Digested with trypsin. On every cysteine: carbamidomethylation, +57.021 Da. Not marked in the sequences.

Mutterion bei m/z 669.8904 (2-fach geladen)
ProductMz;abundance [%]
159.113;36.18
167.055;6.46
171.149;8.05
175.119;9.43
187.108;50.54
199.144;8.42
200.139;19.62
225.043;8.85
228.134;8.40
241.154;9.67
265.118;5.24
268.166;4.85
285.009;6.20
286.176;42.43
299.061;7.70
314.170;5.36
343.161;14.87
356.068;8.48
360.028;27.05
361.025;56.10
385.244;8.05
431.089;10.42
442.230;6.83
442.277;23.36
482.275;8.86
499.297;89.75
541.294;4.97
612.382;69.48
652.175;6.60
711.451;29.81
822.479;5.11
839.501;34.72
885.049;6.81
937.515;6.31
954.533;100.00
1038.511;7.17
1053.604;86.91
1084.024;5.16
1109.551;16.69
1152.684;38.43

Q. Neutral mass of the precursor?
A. By the relation M = (m/z − 1.00728) × 2, M is 1337.766 Da.

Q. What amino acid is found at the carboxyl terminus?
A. Arginine (R)

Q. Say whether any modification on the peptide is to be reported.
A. Nope.

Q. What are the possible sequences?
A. SVVVDQVLGPGIR
How sure: 99%

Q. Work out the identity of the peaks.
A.
a2: 159.113
int(VV-CO): 171.149
y1: 175.119
b2: 187.108
int(VV): 199.144
int(QV-CO): 200.139
int(QV): 228.134
b3-H2O: 268.166
b3: 286.176
int(VVD): 314.170
int(VDQ): 343.161
b4: 385.244
int(VVDQ): 442.230
y4: 442.277
y5-NH3: 482.275
y5: 499.297
y6: 612.382
y7: 711.451
b8-H2O: 822.479
y8: 839.501
y9-NH3: 937.515
y9: 954.533
y10: 1053.604

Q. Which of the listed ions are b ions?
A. b2, b3 and b4.

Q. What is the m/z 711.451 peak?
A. The signal at m/z 711.451 is annotated y7: the last 7 residues (VLGPGIR), charge 1+.

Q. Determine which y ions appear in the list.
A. y1, y4, y5, y6, y7, y8, y9 and y10.

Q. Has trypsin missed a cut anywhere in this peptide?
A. There are none.